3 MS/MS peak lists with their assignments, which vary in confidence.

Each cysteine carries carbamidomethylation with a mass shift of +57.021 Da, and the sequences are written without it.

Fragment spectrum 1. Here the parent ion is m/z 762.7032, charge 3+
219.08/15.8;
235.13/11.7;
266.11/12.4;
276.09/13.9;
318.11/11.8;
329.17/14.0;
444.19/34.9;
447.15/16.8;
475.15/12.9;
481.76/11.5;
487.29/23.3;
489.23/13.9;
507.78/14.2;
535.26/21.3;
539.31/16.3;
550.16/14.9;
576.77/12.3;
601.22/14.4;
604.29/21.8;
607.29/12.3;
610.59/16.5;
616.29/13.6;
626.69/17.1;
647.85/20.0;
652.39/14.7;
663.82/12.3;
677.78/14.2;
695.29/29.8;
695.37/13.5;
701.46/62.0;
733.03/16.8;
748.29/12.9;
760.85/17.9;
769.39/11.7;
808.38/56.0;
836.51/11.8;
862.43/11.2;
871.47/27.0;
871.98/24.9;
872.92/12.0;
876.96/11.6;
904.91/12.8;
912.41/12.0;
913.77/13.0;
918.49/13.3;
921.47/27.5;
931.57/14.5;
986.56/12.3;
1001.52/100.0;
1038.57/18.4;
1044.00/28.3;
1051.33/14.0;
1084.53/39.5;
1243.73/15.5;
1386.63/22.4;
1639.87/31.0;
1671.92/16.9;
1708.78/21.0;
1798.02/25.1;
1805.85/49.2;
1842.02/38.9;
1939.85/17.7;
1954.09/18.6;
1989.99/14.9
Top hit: AEDMAELTCLNEASVLHNLR [65%]; alternatively other [35%]
Identified fragments:
ion	m/z
b4	447.15
y4	539.31
y5	652.39
y9	1038.57
y14	1639.87

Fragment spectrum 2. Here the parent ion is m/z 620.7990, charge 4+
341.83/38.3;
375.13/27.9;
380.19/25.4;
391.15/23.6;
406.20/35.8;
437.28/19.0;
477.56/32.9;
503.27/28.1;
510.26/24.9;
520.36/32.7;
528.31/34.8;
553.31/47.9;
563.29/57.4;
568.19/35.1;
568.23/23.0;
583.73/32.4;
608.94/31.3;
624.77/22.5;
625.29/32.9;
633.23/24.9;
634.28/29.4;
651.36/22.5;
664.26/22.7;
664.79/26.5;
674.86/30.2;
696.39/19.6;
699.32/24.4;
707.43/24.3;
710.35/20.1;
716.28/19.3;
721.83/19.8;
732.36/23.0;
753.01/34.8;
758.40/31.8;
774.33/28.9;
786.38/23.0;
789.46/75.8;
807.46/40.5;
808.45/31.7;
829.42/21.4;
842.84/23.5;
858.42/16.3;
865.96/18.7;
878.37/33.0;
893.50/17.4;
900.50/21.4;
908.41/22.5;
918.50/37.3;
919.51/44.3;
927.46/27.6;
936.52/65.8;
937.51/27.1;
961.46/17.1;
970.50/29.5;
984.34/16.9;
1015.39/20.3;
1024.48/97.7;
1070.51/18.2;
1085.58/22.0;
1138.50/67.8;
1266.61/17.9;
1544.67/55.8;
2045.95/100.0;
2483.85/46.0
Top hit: ILAHLTGTEFMQDPDEEFMKK [90%]
Modifications: none
Elemental formula: C110H170N26O35S2
Error: -3.8 ppm
Explained intensity: 32%
From protein: PDZ and LIM domain protein 7 (Pdlim7, Q3TJD7)
Position in protein: 169-189
Species: Mus musculus
Order not shown by the fragments: I1-H4, L5-T8, M11-Q12, P14-D15, F18-K21
Identified fragments:
ion	m/z
y8 3+	341.83
internal MQD	375.13
y6 2+	406.20
y4	553.31
y10-H2O 2+	624.77
y11 2+	699.32
b8-H2O	789.46
b8	807.46
y7-H2O	908.41
b9-H2O	918.50
b9	936.52
y9	1138.50
y12	1544.67
y17	2045.95

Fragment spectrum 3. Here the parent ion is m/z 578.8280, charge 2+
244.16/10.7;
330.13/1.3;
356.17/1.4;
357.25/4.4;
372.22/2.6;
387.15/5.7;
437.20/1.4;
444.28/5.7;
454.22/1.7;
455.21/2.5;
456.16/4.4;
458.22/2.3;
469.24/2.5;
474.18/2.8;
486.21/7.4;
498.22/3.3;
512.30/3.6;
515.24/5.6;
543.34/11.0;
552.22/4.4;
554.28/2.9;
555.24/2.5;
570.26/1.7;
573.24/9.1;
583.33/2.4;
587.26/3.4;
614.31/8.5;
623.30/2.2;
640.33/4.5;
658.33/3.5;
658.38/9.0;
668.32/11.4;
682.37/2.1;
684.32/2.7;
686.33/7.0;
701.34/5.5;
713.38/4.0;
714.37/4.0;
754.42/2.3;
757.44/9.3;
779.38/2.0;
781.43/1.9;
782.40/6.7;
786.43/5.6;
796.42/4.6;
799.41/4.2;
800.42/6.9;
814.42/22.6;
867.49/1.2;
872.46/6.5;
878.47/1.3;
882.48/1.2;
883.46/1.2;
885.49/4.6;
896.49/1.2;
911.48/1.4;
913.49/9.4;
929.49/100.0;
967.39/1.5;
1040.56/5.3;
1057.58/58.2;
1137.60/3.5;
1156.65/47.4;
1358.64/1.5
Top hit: VKGDVDVSLPK [65%]; alternatively VKGDVDVTVPK [35%]
More than one sequence is compatible with the scan.
Identified fragments, taking the likeliest candidate:
ion	m/z
y2	244.16
internal DVD	330.13
y3	357.25
internal GDVD	387.15
y4	444.28
y5	543.34
b6	614.31
y6	658.38
b7	713.38
y7	757.44
b8-H2O	782.40
b8	800.42
y8	872.46
a9	885.49
y9-H2O	911.48
b9	913.49
y9	929.49
y10-NH3	1040.56
y10	1057.58
prec	1156.65

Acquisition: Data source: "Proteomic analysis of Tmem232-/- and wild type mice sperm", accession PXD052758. organism=Mus musculus. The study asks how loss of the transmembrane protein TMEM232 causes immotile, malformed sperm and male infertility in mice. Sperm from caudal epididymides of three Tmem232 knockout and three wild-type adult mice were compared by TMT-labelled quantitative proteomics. Protein digestion was performed with trypsin. The experiment used timsTOF Pro as its mass spectrometer. Multiply charged fragments may be listed at their singly charged m/z, since the data were charge-deconvoluted.